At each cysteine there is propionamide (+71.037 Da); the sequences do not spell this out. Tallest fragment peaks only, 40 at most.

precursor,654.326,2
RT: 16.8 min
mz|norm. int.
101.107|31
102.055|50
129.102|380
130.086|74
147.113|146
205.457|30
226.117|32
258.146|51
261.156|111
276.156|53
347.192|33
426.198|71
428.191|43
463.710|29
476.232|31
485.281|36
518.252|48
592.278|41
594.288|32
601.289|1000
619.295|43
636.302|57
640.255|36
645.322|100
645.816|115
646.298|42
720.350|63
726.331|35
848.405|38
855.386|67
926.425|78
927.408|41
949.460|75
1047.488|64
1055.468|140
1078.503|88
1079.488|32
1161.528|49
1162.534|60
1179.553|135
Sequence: KTETQTTGAENK [99%]
Mods: none
Elemental formula: C52H90N16O23
Theoretical neutral mass: 1306.6365 Da
Intensity explained: 73%
Taxon: Homo sapiens
Order taken from the database: G8-E10
Matched peaks: 147.113: y_1, 261.156: y_2, 518.252: y_5, 619.295: y_6, 720.350: y_7, 848.405: y_8, 949.460: y_9, 1078.503: y_10, 1179.553: y_11, 1047.488: b_10, 1161.528: b_11, 129.102: y_1-H2O, 130.086: y_1-NH3, 601.289: y_6-H2O, 1162.534: y_11-NH3, 101.107: a_1, 645.322: precursor-H2O²⁺, 645.816: precursor-NH3²⁺, 102.055: imm. E

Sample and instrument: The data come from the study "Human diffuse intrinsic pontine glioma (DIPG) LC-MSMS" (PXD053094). Species of origin: Homo sapiens. Recorded for this sample: material: anti-Flag immunoprecipitate from whole-cell lysate; extract: Flag affinity pull-down, SDS-PAGE gel bands. Protein digestion was performed with trypsin. The instrument in this experiment was Q Exactive HF; ions were fragmented by HCD.